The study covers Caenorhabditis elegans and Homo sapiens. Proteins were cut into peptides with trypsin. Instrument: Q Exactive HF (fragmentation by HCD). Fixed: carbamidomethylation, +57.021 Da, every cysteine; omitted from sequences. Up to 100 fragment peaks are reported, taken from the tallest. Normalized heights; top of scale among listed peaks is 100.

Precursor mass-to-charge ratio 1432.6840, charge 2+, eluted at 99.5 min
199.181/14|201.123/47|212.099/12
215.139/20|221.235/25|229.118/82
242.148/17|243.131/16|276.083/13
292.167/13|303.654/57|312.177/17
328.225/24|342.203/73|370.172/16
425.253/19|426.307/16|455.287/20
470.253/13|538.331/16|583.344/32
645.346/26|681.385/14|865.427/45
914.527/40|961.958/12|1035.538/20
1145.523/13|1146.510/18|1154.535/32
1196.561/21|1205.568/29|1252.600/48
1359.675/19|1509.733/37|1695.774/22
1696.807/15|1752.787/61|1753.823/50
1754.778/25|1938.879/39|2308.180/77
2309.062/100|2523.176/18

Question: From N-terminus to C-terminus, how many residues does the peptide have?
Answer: 27 amino acid residues.

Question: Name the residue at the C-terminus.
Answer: Arginine, written R.

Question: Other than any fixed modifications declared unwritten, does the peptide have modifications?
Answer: Yes. To be listed: deamidation on N7.

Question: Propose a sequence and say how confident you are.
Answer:
#1 EVIITPN[Deamidated]SAWGGEGSLGCGIGYGYLHR | highly likely, 90%

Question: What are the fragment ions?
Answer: a2 201.123 | IT internal 215.139 | b2 229.118 | y2 312.177 | IIT internal 328.225 | b3 342.203 | b4 455.287 | b5-H2O 538.331 | y5 645.346 | y7 865.427 | y9 1035.538 | y22-NH3²⁺ 1146.510 | y23-H2O²⁺ 1196.561 | y23²⁺ 1205.568 | y11 1252.600 | y26-NH3²⁺ 1359.675 | y14 1509.733 | y16 1695.774 | y17 1752.787 | y18 1938.879 | y22 2309.062 | y24 2523.176

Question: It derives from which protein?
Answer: Golgi reassembly-stacking protein 2 (GORASP2, Q9H8Y8, Homo sapiens), residues 175 to 201.